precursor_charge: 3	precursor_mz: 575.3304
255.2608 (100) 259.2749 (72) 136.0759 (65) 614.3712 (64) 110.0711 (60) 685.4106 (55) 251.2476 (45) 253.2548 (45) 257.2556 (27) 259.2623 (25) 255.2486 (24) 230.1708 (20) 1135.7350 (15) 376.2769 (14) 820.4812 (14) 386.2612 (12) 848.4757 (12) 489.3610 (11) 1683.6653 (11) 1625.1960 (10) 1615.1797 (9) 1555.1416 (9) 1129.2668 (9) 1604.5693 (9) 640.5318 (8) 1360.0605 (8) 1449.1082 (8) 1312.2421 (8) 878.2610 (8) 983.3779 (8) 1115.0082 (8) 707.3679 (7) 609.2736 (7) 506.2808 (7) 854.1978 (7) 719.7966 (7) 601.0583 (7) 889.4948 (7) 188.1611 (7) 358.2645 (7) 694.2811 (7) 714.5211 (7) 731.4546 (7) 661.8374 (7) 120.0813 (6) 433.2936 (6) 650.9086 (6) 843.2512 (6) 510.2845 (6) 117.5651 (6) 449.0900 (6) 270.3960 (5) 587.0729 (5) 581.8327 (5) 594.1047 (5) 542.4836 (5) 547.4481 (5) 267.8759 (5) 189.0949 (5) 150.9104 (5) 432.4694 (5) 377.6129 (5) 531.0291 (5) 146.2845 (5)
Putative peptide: (tmt)-GVLDAYYHSLK(tmt) (probable)
Formula: C75[13C]8H128N16[15N]2O21
Theoretical neutral mass: 1722.9711 Da
Precursor mass error: -1.0 ppm
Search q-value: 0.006
Protein match: C2 domain-containing protein (MGAL_10B032472, A0A8B6EX76)
Location: 390-400
Protein's organism: Mytilus galloprovincialis
Neutral mass: 1722.969 Da
Order not shown by the fragments: G1-V2, L3-D4, Y7-S9
Peak identities: 376.2769 [y1] | 489.3610 [y2] | 386.2612 [b2] | 614.3712 [b4] | 685.4106 [b5] | 848.4757 [b6] | 358.2645 [a2] | 820.4812 [a6] | 110.0711 [imm. H] | 136.0759 [imm. Y] | 230.1708 [intact tag]

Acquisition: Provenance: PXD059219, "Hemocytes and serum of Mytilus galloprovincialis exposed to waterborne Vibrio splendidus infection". The sample was sourced from Mytilus galloprovincialis. Sample conditions: run type: fraction series; material: hemocytes; tmt mix: 5 control and 5 Vibrio splendidus infected pools; fraction: high pH fraction 7. Proteins were cut into peptides with trypsin. The mass spectrometer was LTQ Orbitrap Elite.